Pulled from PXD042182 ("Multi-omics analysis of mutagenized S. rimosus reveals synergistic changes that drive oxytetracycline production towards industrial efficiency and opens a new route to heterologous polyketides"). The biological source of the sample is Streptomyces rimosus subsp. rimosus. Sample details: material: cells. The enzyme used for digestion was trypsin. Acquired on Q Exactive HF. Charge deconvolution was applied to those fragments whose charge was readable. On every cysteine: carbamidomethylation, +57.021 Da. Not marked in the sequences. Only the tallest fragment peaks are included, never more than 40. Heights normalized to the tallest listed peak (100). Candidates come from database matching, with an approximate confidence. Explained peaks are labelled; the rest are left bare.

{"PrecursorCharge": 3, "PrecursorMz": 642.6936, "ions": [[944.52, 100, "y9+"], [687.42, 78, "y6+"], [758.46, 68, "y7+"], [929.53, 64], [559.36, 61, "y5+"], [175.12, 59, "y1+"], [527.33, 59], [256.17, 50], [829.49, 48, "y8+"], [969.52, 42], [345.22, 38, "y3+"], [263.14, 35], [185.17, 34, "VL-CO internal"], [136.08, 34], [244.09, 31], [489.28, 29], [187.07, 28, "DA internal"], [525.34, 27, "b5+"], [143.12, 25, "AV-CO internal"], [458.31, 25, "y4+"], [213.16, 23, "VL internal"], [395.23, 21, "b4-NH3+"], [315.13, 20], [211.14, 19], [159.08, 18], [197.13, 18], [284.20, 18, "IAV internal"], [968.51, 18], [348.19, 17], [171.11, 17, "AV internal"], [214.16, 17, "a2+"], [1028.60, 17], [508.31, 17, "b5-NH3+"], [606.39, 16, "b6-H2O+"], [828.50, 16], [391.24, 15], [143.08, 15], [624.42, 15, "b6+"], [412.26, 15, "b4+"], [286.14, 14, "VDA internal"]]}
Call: QIAVLVSDGVDAAQTIAVR, high
Mods: none | Chemical formula: C83H144N24O28 | Calculated mass: 1925.0582 Da | Cleavages seen: 11 of 18 | Species: Streptomyces rimosus | Order not fixed by the main ion series: Q1-V4, S7-V10, A17-V18